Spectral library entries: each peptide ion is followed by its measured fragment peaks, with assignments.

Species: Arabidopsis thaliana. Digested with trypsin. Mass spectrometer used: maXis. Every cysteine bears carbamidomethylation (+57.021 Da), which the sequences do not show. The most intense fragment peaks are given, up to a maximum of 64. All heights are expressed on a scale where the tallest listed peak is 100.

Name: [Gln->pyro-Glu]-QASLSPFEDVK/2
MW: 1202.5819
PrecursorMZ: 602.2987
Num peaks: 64
246.181 26 y2+
251.146 23
255.134 27
277.118 18
288.152 18
298.138 15
300.154 16
343.158 16
355.196 15
359.159 19
361.209 28 y3+
365.182 17 b4-H2O+
370.160 21
372.182 20
374.172 24
392.142 22
392.190 16
399.189 15
411.209 15 y7++
445.260 21
447.258 32
467.203 18
469.719 28
489.193 56
490.249 29 y4+
491.203 27
492.329 17
508.234 18
509.288 18
518.281 18
520.323 24
522.302 17
548.261 16
552.330 20
559.230 19
572.309 16
576.232 22
590.324 18
597.338 18
599.320 23
599.368 42
600.294 19
600.393 20
604.298 28
607.360 18
609.334 44
613.361 24
621.366 40
637.315 19 y5+
646.367 17
664.381 22
710.380 35
734.372 100 y6+
752.412 21
760.438 16
777.456 17
778.397 17
790.405 16
821.405 38 y7+
823.466 16
839.456 25
873.522 16
893.465 22
954.463 35
Confidence: 99%